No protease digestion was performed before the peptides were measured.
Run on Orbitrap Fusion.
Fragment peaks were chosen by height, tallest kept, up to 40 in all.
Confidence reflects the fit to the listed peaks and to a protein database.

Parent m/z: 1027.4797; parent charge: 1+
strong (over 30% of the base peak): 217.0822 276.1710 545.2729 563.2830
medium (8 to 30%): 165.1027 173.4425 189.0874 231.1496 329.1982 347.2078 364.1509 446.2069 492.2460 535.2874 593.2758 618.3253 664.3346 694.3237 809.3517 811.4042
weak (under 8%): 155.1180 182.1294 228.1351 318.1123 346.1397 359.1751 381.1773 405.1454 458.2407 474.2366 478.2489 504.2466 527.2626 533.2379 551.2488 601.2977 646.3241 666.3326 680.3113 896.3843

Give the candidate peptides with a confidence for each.
SEFKAMDSI (high)

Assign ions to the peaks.
664.3346 y6+ | 811.4042 y7+ | 217.0822 b2+ | 364.1509 b3+ | 492.2460 b4+ | 563.2830 b5+ | 694.3237 b6+ | 809.3517 b7+ | 896.3843 b8+ | 646.3241 y6-H2O+ | 474.2366 b4-H2O+ | 545.2729 b5-H2O+ | 189.0874 a2+ | 535.2874 a5+ | 666.3326 a6+ | 276.1710 FK internal | 318.1123 AMD internal | 347.2078 FKA internal | 405.1454 AMDS internal | 446.2069 KAMD internal | 478.2489 FKAM internal

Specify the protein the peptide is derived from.
Catenin alpha-1 (CTNNA1, P35221), residues 898 to 906.

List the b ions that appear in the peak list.
b2, b3, b4, b5, b6, b7 and b8.